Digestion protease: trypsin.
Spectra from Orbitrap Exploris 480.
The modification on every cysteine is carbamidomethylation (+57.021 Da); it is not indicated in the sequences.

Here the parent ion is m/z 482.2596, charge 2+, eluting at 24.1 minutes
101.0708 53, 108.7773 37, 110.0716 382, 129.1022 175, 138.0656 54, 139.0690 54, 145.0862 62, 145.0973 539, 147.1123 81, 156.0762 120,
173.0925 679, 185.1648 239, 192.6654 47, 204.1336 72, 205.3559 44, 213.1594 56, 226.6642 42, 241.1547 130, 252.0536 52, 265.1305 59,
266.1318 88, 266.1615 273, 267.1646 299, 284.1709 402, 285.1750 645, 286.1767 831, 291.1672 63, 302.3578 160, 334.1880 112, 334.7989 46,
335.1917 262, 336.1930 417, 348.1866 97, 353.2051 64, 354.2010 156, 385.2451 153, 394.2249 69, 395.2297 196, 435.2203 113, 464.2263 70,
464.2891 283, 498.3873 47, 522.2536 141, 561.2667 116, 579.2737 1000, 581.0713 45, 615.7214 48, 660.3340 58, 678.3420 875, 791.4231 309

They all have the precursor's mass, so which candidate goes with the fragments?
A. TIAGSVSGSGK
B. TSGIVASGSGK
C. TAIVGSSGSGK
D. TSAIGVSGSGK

C

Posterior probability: 0.99
Fragment ions: 129.1022 -> y1-H2O, 145.0973 -> a2, 147.1123 -> y1, 173.0925 -> b2, 185.1648 -> internal IV-CO, 204.1336 -> y2, 213.1594 -> internal IV, 286.1767 -> b3, 291.1672 -> y3, 348.1866 -> y4, 385.2451 -> b4, 435.2203 -> y5, 522.2536 -> y6, 561.2667 -> y7-H2O, 579.2737 -> y7, 660.3340 -> y8-H2O, 678.3420 -> y8, 791.4231 -> y9